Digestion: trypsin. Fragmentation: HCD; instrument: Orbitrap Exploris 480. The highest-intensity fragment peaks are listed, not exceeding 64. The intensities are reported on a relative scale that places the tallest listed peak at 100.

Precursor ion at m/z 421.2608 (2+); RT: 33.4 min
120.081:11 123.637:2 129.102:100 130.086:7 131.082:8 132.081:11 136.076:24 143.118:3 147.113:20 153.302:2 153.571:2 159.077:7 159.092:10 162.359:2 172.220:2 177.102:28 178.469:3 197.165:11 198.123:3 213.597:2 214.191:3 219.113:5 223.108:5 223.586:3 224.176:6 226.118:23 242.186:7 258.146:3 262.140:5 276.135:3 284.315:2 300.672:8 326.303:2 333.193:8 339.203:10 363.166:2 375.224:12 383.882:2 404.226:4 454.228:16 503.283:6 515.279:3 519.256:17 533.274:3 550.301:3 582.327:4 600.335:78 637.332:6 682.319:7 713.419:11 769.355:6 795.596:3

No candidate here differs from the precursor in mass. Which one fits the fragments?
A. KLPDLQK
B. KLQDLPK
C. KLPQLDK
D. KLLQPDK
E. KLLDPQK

Option C: KLPQLDK. Match counts for b and y ions: 6 for A, 5 for B, 8 for C, 6 for D and 5 for E.

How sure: 99%
Annotated peaks: [(129.102, "y1-H2O"), (600.335, "y5"), (147.113, "y1"), (454.228, "internal PQLD"), (375.224, "y3"), (713.419, "y6"), (339.203, "b6-H2O^2+"), (300.672, "y5^2+"), (130.086, "y1-NH3"), (242.186, "b2"), (503.283, "y4"), (224.176, "b2-H2O"), (262.140, "y2"), (582.327, "y5-H2O"), (214.191, "a2")]